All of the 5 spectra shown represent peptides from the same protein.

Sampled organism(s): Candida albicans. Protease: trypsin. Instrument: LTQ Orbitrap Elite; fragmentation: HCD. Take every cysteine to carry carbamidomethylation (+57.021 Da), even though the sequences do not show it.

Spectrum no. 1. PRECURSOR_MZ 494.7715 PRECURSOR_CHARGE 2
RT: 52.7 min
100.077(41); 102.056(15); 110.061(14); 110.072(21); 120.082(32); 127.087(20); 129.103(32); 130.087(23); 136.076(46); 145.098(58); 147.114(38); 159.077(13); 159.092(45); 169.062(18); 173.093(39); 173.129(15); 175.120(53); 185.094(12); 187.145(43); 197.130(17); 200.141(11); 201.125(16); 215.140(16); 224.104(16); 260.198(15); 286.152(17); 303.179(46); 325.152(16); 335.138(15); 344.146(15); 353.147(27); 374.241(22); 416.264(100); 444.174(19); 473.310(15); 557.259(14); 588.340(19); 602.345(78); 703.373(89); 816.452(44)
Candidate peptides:
* ATLDDVNIK | 99%
Marked peaks: y1 = 147.11, y2 = 260.20, y3 = 374.24, y4 = 473.31, y5 = 588.34, y6 = 703.37, y7 = 816.45, b2 = 173.09, y1-H2O = 129.10, y1-NH3 = 130.09, a2 = 145.10, internal-LDD = 344.15, internal-DDVN = 444.17

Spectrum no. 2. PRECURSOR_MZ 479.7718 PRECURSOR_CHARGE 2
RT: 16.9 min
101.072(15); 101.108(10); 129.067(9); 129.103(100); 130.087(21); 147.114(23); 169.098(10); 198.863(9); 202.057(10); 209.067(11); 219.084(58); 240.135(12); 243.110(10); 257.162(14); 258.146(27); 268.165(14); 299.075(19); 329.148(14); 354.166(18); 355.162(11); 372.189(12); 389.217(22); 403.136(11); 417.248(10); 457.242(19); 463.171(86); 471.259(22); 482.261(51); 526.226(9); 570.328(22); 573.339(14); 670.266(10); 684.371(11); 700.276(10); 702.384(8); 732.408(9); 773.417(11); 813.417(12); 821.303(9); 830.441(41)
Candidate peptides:
* KGAEAINQK | 99%
Marked peaks: y1 = 147.11, y3 = 389.22, y5 = 573.34, y6 = 702.38, y7 = 773.42, y8 = 830.44, b3 = 257.16, b5 = 457.24, b6 = 570.33, b7 = 684.37, y1-H2O = 129.10, y1-NH3 = 130.09, y2-NH3 = 258.15, y3-NH3 = 372.19, y8-NH3 = 813.42, b2-NH3 = 169.10, b3-NH3 = 240.14, a1 = 101.11, precursor-NH3^2 = 471.26, internal-GAEA = 329.15, immonium Q = 101.07

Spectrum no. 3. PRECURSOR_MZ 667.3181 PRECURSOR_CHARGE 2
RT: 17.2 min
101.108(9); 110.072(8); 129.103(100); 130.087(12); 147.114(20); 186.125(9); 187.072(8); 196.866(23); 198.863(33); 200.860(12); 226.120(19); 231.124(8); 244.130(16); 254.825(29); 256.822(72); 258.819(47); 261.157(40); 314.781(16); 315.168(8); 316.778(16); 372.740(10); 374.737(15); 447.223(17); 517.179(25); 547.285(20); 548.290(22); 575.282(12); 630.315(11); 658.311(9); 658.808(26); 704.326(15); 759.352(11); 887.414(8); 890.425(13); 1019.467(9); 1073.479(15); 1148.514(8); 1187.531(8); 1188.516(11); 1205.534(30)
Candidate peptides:
* KGEESVEQGENK | 99%
Marked peaks: y1 = 147.11, y2 = 261.16, y4 = 447.22, y5 = 575.28, y6 = 704.33, y8 = 890.43, y9 = 1019.47, y10 = 1148.51, y11 = 1205.53, b2 = 186.13, b3 = 315.17, b6 = 630.32, b7 = 759.35, b8 = 887.41, b10 = 1073.48, b11 = 1187.53, y1-H2O = 129.10, y1-NH3 = 130.09, y2-NH3 = 244.13, y11-NH3 = 1188.52, a1 = 101.11, precursor-H2O^2 = 658.31, precursor-NH3^2 = 658.81

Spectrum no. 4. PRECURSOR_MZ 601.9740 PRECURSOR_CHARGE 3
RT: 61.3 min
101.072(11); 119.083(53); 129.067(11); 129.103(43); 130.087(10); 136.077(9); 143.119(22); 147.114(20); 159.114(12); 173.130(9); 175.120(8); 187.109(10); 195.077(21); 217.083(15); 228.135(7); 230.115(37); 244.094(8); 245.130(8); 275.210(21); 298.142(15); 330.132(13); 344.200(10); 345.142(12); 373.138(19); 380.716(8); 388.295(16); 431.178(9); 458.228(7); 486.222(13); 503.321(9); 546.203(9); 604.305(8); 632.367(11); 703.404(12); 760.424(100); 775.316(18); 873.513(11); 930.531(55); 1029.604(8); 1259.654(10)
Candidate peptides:
* TQDTVDDVGIGAEDIKK | 99%
Marked peaks: y1 = 147.11, y2 = 275.21, y3 = 388.30, y4 = 503.32, y5 = 632.37, y6 = 703.40, y7 = 760.42, y7^2 = 380.72, y8 = 873.51, y9 = 930.53, y10 = 1029.60, y12 = 1259.65, b2 = 230.12, b3 = 345.14, b7 = 775.32, y1-H2O = 129.10, y1-NH3 = 130.09, internal-GA = 129.07, internal-DT = 217.08, internal-GIG = 228.14, internal-QD = 244.09, internal-VDD = 330.13, internal-GAED = 373.14, internal-DTVD = 431.18, immonium Q = 101.07

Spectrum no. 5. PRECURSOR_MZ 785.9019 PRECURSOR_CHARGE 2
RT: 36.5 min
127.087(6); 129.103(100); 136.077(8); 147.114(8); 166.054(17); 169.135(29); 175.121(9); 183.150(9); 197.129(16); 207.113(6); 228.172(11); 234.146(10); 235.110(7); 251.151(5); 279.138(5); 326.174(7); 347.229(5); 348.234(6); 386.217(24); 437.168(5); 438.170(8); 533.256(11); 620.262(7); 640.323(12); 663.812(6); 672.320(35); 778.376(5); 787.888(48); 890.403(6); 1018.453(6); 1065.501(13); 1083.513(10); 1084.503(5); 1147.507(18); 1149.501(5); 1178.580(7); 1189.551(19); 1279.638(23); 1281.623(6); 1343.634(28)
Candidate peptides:
* KVPVEQNRPEDLM(+15.99) | 99%
Marked peaks: y1 = 166.05, y2 = 279.14, y5 = 620.26, y7 = 890.40, y8 = 1018.45, y9 = 1147.51, y11 = 1343.63, y11^2 = 672.32, b2 = 228.17, y9-CH4SO = 1083.51, y11-CH4SO = 1279.64, y11-CH4SO^2 = 640.32, y11-NH3^2 = 663.81, internal-PVE = 326.17

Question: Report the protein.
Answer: Asr2p (ASR2, A0A1D8PTU7).

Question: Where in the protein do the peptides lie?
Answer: KGEESVEQGENK (39-50), ATLDDVNIK (53-61), TQDTVDDVGIGAEDIKK (73-89), KGAEAINQK (89-97), KVPVEQNRPEDLM (246-258).

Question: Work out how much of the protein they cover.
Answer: Covered residues: 59/258 (23%).